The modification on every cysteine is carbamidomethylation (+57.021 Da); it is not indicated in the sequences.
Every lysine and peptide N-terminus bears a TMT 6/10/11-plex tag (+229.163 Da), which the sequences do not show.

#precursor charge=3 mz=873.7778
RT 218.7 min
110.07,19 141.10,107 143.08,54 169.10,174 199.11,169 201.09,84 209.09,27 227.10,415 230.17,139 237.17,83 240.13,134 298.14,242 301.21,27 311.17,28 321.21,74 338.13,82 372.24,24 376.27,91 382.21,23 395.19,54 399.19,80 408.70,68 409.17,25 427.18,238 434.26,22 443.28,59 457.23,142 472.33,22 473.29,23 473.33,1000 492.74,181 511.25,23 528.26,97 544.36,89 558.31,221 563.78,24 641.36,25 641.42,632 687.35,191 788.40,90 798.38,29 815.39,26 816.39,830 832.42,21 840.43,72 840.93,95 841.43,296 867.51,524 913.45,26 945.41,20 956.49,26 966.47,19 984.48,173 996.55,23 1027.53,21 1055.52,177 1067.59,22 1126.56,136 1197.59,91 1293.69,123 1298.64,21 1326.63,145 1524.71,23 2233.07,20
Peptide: AAADEEPAAAAEPEAEPEPAPK
Reliability: 99%
Modified residues: only the fixed ones; Chemical formula: C108[13C]8H181N25[15N]2O41; Monoisotopic mass: 2618.3117 Da; Error: -0.1 ppm; Bonds covered: 19 of 21; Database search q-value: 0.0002; Species: Chlamydomonas reinhardtii; Neutral mass: 2618.312 Da; Residues the ladder does not order: P13-E14, P17-E18
Ion assignments:
- internal PA-CO, 141.10
- internal AA, 143.08
- internal PA, 169.10
- internal EP-CO, 199.11
- internal AE, 201.09
- internal EP-H2O, 209.09
- internal EP, 227.10
- intact tag, 230.17
- y2++, 237.17
- internal PAA, 240.13
- internal EPA, 298.14
- b1, 301.21
- internal PAAA, 311.17
- y4++, 321.21
- b2, 372.24
- y1, 376.27
- internal PAAAA, 382.21
- internal PEPA, 395.19
- internal EEPA, 427.18
- y6++, 434.26
- b3, 443.28
- y2, 473.33
- internal PAAAAE, 511.25
- y3, 544.36
- b4, 558.31
- y4, 641.42
- b5, 687.35
- a6, 788.40
- b6-H2O, 798.38
- b6, 816.39
- y6, 867.51
- b7, 913.45
- a8, 956.49
- b8-H2O, 966.47
- b8, 984.48
- y7, 996.55
- a9, 1027.53
- b9, 1055.52
- y8, 1067.59
- b10, 1126.56
- b11, 1197.59
- y10, 1293.69
- a12, 1298.64
- b12, 1326.63

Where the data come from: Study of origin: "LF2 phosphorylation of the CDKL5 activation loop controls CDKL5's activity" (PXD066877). Source species: Chlamydomonas reinhardtii. Recorded for this sample: method: TMT 6-plex, Q Exactive Plus. Digestion was done with trypsin. Tandem mass spectra were obtained by HCD.